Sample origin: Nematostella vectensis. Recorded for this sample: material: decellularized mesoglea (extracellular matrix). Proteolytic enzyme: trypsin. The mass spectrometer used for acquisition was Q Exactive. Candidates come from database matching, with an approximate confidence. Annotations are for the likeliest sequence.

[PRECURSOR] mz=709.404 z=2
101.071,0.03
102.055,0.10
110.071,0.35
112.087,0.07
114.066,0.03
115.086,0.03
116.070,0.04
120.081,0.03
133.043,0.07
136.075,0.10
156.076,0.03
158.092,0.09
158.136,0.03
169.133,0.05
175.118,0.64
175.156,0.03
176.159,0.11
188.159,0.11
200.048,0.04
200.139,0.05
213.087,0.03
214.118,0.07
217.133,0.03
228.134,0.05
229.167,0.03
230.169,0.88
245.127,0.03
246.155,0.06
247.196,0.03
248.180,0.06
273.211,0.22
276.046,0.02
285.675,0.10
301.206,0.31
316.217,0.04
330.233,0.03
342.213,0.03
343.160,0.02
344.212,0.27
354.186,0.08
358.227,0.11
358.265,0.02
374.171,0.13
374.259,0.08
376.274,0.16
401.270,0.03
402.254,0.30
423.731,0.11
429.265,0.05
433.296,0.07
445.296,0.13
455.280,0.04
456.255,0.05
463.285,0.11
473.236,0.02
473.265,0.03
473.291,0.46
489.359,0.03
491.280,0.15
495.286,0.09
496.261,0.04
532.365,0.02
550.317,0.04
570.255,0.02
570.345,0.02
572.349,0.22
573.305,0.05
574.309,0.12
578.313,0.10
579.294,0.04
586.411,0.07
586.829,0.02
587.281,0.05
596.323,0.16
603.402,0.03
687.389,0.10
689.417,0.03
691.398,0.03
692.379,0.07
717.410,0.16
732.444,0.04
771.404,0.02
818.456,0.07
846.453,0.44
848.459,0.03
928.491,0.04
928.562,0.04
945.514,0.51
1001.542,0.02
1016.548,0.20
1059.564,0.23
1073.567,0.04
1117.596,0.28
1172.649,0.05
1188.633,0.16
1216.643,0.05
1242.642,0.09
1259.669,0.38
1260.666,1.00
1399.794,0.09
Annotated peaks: 102.055 is immonium E | 112.087 is immonium R-NH3 | 120.081 is immonium F | 158.092 is y1-NH3 | 175.118 is y1 | 230.169 is cleaved tag | 246.155 is y2 | 273.211 is a1 | 301.206 is b1 | 342.213 is y3-NH3 | 343.160 is int EVN | 374.171 is int PFE | 374.259 is a2 | 402.254 is b2 | 445.296 is a3 | 455.280 is b3-H2O | 456.255 is y4-NH3 | 473.236 is int PFEV | 473.291 is b3 | 570.345 is b4 | 572.349 is y5 | 587.281 is int PFEVN | 689.417 is a5 | 717.410 is b5 | 818.456 is a6 | 846.453 is b6 | 848.459 is y7 | 928.491 is y8-NH3 | 945.514 is b7 | 1016.548 is y9 | 1059.564 is b8 | 1117.596 is y10 | 1172.649 is b9
Peptide call: (+229.16)-ATAPFEVNIAR
Conf.: confident
Theoretical neutral mass: 1416.7928 Da
Explained intensity: 51%
Bonds covered: 10 of 10
From protein: Dystroglycan 1 (NEMVEDRAFT_v1g244701, A7SEJ5)
Residues: 854-864